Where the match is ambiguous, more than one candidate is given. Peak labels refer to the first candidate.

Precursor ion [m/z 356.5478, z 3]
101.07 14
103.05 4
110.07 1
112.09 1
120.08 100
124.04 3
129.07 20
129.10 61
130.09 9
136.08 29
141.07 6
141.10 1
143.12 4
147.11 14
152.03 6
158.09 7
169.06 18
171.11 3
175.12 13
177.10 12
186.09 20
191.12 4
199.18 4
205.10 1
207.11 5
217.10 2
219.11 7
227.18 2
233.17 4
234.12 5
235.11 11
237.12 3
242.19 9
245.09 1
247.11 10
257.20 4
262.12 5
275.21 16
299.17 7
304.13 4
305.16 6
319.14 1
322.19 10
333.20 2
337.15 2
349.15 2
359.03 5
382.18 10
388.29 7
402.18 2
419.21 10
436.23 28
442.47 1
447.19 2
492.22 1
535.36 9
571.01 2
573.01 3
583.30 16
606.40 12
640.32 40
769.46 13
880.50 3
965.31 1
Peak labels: 147.11 [y1] | 275.21 [y2] | 388.29 [y3] | 535.36 [y4] | 606.40 [y5] | 769.46 [y6] | 171.11 [b2] | 299.17 [b3] | 129.10 [y1-H2O] | 130.09 [y1-NH3] | 257.20 [y2-H2O] | 880.50 [y7-NH3] | 143.12 [a2] | 349.15 [internal GQY] | 382.18 [internal YAF] | 101.07 [imm. Q] | 120.08 [imm. F] | 136.08 [imm. Y]
Peptide candidates:
  LGQYAFLKK	very strong
Mods: none
Calculated monoisotopic mass: 1066.6175 Da
Mass error: +3.8 ppm
Bonds covered: 7 of 8
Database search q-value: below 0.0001
Protein: Oligopeptidase F (pepF, A0A0B7GXV6)
Protein positions: 78-86
Measured neutral mass: 1066.622 Da

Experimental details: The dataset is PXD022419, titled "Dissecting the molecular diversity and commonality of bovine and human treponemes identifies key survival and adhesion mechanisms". Sample conditions: material: cell pellet. Protein digestion was performed with trypsin. Mass spectrometer: Q Exactive.